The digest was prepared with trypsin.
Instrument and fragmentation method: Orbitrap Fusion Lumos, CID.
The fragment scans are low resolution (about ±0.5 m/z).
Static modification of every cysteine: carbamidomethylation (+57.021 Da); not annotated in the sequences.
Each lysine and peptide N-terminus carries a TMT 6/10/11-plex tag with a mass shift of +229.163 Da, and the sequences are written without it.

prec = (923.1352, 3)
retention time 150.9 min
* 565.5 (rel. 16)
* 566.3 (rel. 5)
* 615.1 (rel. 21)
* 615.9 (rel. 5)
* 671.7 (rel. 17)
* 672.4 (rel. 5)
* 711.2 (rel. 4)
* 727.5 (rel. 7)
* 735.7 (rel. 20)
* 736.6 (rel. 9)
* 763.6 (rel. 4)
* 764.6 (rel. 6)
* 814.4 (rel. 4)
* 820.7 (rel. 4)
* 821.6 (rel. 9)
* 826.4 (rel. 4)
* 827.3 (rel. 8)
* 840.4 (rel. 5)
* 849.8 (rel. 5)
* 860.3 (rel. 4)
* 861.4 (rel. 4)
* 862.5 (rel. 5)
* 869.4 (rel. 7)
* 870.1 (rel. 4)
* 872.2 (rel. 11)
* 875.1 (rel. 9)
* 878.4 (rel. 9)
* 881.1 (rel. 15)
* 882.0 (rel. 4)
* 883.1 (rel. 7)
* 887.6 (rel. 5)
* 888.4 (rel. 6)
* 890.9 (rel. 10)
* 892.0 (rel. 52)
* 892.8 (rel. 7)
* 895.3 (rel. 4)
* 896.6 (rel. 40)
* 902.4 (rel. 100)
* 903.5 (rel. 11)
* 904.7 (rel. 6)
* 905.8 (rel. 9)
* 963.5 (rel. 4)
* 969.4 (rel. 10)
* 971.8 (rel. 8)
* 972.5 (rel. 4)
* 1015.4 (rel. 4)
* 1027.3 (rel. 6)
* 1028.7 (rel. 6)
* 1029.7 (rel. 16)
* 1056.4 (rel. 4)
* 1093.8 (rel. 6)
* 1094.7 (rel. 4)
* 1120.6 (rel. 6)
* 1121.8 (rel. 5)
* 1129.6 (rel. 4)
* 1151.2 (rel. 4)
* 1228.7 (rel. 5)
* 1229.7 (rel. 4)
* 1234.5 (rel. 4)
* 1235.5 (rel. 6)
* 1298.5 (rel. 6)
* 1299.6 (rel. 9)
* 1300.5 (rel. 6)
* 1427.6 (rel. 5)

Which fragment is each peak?
- 902.4: b6
- 615.1: b9++
- 735.7: b11++
- 671.7: b10++
- 565.5: b8++
- 903.5: b6 iso1
- 971.8: b16++
- 1298.5: y11
- 1228.7: b9
- 1229.7: b9 iso1
- 826.4: y6
- 1129.6: b8
- 711.2: y5

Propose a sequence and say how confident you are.
RSSNEVLNVIQGNTTVDELM[+15.9949]M[+15.9949]R
Match confidence: 99%
Other possibilities: none in contention

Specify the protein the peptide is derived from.
FAS-associated factor 1 (Faf1, P54731), residues 457 to 478.

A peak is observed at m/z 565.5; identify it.
m/z 565.5: b8++, the first 8 residues (RSSNEVLN), charge 2+.

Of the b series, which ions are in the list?
b6, b8, b9, b10, b11 and b16.

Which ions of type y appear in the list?
y5, y6 and y11.